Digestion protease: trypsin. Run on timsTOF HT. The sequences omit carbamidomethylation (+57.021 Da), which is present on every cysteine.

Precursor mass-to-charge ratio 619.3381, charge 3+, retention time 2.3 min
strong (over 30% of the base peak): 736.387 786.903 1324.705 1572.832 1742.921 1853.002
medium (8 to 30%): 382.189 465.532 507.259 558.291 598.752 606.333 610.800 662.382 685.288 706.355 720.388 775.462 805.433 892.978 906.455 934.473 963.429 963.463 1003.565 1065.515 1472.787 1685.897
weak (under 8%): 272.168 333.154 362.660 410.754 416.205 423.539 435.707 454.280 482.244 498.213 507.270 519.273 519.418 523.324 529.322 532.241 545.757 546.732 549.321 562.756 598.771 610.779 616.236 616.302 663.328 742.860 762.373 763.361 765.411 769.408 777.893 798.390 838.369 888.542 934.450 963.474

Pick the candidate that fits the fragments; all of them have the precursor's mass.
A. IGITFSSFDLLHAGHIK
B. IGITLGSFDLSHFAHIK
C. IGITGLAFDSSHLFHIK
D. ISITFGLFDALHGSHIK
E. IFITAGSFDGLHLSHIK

Answer: A

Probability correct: 99%
Identified fragments: {"454.280": "y4", "662.382": "y6", "736.387": "y13 2+", "775.462": "y7", "777.893": "y14-H2O 2+", "786.903": "y14 2+", "888.542": "y8", "1003.565": "y9", "1324.705": "y12", "1572.832": "y14", "1685.897": "y15", "1742.921": "y16"}